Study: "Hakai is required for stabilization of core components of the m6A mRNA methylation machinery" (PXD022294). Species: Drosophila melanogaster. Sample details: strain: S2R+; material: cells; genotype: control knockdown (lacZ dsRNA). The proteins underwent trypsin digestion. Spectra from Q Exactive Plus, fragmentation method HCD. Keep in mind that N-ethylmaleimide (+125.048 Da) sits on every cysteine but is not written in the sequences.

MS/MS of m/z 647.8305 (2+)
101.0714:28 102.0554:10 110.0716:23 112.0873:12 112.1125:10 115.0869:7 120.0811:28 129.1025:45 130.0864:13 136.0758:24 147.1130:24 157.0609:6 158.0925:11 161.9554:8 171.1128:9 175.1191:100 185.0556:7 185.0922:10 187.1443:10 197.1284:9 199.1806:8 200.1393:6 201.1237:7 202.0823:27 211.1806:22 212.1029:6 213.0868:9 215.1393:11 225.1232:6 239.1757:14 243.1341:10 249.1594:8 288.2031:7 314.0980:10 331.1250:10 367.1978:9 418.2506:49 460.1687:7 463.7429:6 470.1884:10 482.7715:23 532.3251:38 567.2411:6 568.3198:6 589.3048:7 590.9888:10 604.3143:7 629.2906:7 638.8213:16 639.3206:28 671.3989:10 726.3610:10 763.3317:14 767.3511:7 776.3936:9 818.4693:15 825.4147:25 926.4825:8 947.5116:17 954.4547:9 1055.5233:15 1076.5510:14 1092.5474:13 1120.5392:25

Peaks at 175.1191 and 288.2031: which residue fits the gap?
Subtraction gives 113.0840, which matches the residue mass of leucine or isoleucine (L/I) (113.0841).

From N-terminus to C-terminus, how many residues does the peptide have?
The peptide has 10 residues.

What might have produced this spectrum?
SNEEFRPFIR [0.99]

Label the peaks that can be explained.
E immonium 102.0554; R-NH3 immonium 112.0873; F immonium 120.0811; y1-NH3 158.0925; y1 175.1191; b2-NH3 185.0556; b2 202.0823; y2 288.2031; b3-NH3 314.0980; b3 331.1250; y6 2+ 418.2506; b4 460.1687; y7 2+ 482.7715; y4 532.3251; y9 2+ 604.3143; precursor-H2O 2+ 638.8213; precursor-NH3 2+ 639.3206; y5-NH3 671.3989; b6 763.3317; y6-NH3 818.4693; y7-NH3 947.5116; y8-NH3 1076.5510; a9 1092.5474; b9 1120.5392